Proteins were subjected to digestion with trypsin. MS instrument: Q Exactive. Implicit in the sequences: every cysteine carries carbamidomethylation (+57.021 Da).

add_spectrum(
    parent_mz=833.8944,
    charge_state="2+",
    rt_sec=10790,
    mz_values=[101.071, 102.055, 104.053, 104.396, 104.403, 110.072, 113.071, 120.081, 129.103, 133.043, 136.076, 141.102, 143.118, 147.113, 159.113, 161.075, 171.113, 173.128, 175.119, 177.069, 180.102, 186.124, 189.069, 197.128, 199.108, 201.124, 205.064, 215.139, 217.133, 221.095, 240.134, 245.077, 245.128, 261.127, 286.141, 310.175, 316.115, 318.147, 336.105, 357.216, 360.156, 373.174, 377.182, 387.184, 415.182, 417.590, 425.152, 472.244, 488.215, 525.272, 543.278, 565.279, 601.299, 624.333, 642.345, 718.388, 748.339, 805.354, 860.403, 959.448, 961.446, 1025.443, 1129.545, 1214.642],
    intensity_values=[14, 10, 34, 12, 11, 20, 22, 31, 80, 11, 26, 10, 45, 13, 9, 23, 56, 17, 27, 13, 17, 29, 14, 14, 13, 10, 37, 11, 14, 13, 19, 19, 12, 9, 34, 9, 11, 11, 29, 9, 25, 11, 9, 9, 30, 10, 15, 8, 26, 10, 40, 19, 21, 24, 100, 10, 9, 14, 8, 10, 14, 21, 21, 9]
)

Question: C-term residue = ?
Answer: Alanine (A).

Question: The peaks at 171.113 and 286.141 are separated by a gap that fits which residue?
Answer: The observed gap, 115.028, agrees with the residue mass of aspartate (D), 115.027.

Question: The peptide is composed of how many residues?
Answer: It contains 15 residues.

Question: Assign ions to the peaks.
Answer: 221.095 y2 +MA, 425.152 y4 +M(ox)G, 1025.443 y9, 171.113 b2 +VA, 286.141 b3 +D, 415.182 b4 +E, 543.278 b5 +K, 642.345 b6 +V, 1129.545 b10, 565.279 b10++, 961.446 y9-CH4SO, 525.272 b5-H2O, 624.333 b6-H2O, 143.118 a2, 387.184 a4, 316.115 internal-ADE, 318.147 internal-LM(ox)G, 336.105 internal-M(ox)GM, 360.156 internal-PFD, 373.174 internal-DEK, 472.244 internal-DEKV, 488.215 internal-PFDQ, 601.299 internal-PFDQL, 101.071 immonium Q, 102.055 immonium E, 104.053 immonium M, 120.081 immonium F

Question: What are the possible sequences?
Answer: VADEKVPFDQLM(ox)GMA [0.95]